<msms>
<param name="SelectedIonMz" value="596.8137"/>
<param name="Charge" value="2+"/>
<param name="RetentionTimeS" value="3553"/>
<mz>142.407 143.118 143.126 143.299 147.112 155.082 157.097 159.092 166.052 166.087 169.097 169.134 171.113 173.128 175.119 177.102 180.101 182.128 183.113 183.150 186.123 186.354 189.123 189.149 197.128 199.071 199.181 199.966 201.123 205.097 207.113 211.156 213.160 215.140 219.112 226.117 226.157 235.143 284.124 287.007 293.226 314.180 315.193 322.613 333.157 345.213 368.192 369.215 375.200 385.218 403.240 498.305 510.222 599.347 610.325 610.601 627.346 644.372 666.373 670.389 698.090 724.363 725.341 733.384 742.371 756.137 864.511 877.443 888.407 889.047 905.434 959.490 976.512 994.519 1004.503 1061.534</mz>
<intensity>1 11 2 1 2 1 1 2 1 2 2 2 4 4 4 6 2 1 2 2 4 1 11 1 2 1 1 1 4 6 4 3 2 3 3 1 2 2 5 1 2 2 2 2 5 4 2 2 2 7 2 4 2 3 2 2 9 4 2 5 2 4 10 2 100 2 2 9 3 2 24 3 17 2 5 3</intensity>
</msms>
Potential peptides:
1. RVELEDYVGL [99%]
PTMs: none
Chemical formula: C53H85N13O18
Theoretical neutral mass: 1191.6136 Da
Mass error: -0.6 ppm
Explained intensity: 60%
Backbone bonds with an ion: 7 of 9
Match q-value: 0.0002
Taxon: Madurella mycetomatis
Measured neutral mass: 1191.613 Da
Order not shown by the fragments: R1-E3
Ions assigned: b6 (742.371), b7 (905.434), a8 (976.512), y2 (189.123), b6-NH3 (725.341), a7 (877.443), b5 (627.346), b3 (385.218), b8 (1004.503), b4 (498.305), y2-H2O (171.113), b6-H2O (724.363), b9 (1061.534), b7-NH3 (888.407), a5 (599.347), b3-NH3 (368.192), b5-NH3 (610.325), b5²⁺ (314.180), int(VG) (157.097)

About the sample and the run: Biological source: Madurella mycetomatis. Sample conditions: strain: MM55; material: mycelia; treatment: iron limitation; time: 7 days; medium: iron-deplete yeast nitrogen base with glucose and glutamine, pH 6.5; extract: SDS lysate, FASP tryptic digest. Protease used: trypsin. Acquisition: HCD on Q Exactive.